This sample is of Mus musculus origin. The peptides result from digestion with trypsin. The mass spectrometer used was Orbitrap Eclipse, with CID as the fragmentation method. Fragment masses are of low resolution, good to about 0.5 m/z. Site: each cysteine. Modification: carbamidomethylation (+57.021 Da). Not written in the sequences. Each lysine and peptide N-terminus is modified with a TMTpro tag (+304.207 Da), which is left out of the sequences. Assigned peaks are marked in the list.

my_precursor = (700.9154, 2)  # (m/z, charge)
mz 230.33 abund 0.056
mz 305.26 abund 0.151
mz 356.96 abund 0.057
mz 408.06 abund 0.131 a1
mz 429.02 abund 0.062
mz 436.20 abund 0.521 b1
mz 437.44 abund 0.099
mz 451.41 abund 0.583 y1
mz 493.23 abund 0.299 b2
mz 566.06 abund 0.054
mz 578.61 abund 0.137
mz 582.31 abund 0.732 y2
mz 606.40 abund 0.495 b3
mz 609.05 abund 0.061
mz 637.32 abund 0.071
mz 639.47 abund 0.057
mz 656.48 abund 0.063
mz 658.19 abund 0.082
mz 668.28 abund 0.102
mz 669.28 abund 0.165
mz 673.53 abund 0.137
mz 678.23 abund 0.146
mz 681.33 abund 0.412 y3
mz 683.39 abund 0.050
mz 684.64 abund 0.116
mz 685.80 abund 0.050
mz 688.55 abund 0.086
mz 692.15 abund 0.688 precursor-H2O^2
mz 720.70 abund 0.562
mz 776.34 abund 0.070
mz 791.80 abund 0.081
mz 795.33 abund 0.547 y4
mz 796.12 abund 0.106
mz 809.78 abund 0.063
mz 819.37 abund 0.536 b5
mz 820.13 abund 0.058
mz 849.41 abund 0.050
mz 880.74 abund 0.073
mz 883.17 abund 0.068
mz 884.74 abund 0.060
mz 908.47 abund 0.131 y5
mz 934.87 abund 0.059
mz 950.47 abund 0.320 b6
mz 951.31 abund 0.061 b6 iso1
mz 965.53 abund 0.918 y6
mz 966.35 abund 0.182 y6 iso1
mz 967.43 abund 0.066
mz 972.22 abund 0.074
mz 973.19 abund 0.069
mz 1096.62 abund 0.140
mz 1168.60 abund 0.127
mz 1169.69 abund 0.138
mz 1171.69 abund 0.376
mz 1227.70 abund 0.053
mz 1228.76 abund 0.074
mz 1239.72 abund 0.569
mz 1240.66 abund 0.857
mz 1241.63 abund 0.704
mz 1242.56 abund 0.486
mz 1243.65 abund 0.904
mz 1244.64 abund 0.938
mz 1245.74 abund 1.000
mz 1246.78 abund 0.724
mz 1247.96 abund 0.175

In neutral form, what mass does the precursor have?
The calculation (m/z − 1.00728) × 2 returns 1399.816 Da.

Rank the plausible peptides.
MGINVMK
Conf.: 0.99

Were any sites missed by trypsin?
None.